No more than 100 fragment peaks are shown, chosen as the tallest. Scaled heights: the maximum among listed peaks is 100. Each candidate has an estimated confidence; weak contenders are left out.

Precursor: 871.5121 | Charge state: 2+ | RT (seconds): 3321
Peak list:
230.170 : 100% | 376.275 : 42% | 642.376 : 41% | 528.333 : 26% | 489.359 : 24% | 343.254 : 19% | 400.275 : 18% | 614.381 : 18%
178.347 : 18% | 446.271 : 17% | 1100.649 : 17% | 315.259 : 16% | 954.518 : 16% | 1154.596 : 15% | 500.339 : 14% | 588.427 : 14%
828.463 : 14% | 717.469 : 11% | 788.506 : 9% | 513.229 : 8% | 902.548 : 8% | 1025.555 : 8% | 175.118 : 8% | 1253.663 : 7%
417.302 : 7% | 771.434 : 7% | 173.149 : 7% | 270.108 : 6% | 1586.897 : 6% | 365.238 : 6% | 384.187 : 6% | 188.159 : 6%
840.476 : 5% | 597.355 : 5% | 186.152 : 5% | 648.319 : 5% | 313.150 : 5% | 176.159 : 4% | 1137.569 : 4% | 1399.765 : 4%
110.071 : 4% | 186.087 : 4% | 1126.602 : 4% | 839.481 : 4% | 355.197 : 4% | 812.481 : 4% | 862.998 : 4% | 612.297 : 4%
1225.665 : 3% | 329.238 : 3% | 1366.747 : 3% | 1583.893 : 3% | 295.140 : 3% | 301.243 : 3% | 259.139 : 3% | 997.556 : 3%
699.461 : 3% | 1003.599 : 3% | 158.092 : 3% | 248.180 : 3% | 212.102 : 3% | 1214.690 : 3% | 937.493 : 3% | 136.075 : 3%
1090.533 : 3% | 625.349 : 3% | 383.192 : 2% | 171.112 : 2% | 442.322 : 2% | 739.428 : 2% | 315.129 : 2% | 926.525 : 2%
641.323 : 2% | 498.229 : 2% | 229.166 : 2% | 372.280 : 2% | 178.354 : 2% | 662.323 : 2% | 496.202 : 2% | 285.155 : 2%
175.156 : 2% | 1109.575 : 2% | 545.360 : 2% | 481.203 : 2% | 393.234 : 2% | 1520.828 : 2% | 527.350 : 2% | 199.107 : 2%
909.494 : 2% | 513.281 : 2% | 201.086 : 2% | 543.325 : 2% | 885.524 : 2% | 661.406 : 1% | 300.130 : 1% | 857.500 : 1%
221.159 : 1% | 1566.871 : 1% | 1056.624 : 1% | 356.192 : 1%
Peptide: [TMT6plex]-LGQNPTNAEVLK[TMT6plex] 99%
Error: -2.5 ppm
Backbone bonds with an ion: 11 of 11
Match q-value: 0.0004
Observed mass: 1741.010 Da
Cleavage: one end was not made by the enzyme
Stretches of unproven order: none
Fragment annotation: 158.092 (GQ-CO internal), 171.112 (PT-CO internal), 186.087 (GQ internal), 199.107 (PT internal), 201.086 (AE internal), 212.102 (NP internal), 230.170 (intact tag), 295.140 (NPT-H2O internal), 300.130 (GQN internal), 313.150 (NPT internal), 315.129 (NAE internal), 315.259 (a1), 343.254 (b1), 372.280 (a2), 376.275 (y1), 384.187 (PTNA internal), 400.275 (b2), 489.359 (y2), 500.339 (a3), 513.229 (PTNAE internal), 528.333 (b3), 588.427 (y3), 612.297 (PTNAEV internal), 614.381 (a4), 625.349 (b4-NH3), 642.376 (b4), 699.461 (y4-H2O), 717.469 (y4), 739.428 (b5), 788.506 (y5), 812.481 (a6), 840.476 (b6), 862.998 (prec-NH3 2+), 885.524 (y6-NH3), 902.548 (y6), 926.525 (a7), 937.493 (b7-NH3), 954.518 (b7), 997.556 (a8), 1003.599 (y7), 1025.555 (b8), 1100.649 (y8), 1126.602 (a9), 1137.569 (b9-NH3), 1154.596 (b9), 1214.690 (y9), 1225.665 (a10), 1253.663 (b10), 1366.747 (b11), 1399.765 (y11)

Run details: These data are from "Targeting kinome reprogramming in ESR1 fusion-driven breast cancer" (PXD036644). Species listed for the study: Homo sapiens and Mus musculus. Recorded for this sample: material: patient-derived xenograft tumor; clinical group: ER-positive breast cancer; fraction: 04. Protease: trypsin. Instrument used: LTQ Orbitrap. Fragmentation used: HCD.